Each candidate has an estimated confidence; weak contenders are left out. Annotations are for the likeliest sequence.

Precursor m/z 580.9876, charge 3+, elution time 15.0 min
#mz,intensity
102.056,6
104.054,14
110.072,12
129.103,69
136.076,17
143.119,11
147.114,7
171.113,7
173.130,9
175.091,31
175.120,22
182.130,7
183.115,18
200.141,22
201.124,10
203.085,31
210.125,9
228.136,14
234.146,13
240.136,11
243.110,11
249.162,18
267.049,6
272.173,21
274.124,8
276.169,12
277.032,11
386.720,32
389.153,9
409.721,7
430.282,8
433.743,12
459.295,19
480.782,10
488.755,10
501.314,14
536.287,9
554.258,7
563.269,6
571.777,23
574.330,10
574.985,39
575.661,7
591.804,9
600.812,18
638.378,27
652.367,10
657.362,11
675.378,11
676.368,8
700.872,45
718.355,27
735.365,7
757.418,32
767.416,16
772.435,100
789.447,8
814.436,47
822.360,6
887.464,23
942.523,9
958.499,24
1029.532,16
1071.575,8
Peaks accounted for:
147.114	y1 +K
234.146	y2 +S
459.295	y4 +PK
814.436	y7 +PEE
942.523	y8 +K
1071.575	y9 +E
536.287	y9(2+)
600.812	y10(2+) +E
657.362	y11(2+) +I
700.872	y12(2+) +S
757.418	y13(2+) +I
228.136	b2 +QV
129.103	y1-H2O
591.804	y10-H2O(2+)
210.125	b2-H2O
652.367	b6-H2O
200.141	a2
574.985	parent-H2O(3+)
102.056	immonium E
Proposed peptide: QVISIEEKPEEPKSK
Probability correct: 99%
Mods: none
Elemental formula: C76H129N19O27
Calculated mass: 1739.9305 Da
Backbone bonds with an ion: 10 of 14
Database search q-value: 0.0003
From protein: Glucose-1-phosphate thymidylyltransferase (rfbA, A0A4P6HIC6)
Residues: 153-167

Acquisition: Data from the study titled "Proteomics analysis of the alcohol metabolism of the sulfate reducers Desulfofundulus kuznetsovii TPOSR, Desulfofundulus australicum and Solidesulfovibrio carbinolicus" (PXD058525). Sample conditions: material: cells; genotype: wild type; treatment: electron donor: methanol; dose: 20 mM; medium: sulfate basal medium with cobalt and vitamin B12; time: mid-exponential phase. Proteolytic enzyme: trypsin. Instrument used: Orbitrap Exploris 480. Fragmentation used: HCD.